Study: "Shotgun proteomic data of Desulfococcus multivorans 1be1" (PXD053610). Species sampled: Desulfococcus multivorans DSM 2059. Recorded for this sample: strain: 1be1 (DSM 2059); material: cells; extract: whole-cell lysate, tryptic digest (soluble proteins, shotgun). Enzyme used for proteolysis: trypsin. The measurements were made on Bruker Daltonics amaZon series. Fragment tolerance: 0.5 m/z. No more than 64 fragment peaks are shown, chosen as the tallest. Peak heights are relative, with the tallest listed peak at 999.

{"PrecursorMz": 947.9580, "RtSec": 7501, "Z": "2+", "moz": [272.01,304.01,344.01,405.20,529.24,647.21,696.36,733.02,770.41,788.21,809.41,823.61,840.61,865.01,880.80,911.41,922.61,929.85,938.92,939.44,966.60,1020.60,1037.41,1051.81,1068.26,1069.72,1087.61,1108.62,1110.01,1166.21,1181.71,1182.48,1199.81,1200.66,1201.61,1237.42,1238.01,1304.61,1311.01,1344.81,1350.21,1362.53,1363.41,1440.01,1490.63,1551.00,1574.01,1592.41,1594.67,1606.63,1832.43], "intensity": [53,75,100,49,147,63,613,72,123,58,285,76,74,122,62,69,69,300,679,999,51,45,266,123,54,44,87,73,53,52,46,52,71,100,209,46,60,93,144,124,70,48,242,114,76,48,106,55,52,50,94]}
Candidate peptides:
#1 NAASIAGTTADLLYQTER (confident)
Calculated monoisotopic mass: 1893.9432 Da
Mass error: -22.0 ppm
Share of listed intensity explained: 40%
Protein's organism: Desulfococcus multivorans
Order not shown by the fragments: N1-S4, I5-T9, E17-R18
Ion assignments:
304.01 → y2
344.01 → b4
405.20 → y3
696.36 → y5
770.41 → b9-NH3
809.41 → y6
922.61 → y7
938.92 → p-H2O^2
1037.41 → y8
1068.26 → b12-H2O
1108.62 → y9
1181.71 → b13-H2O
1182.48 → b13-NH3
1344.81 → b14-H2O
1362.53 → b14
1490.63 → b15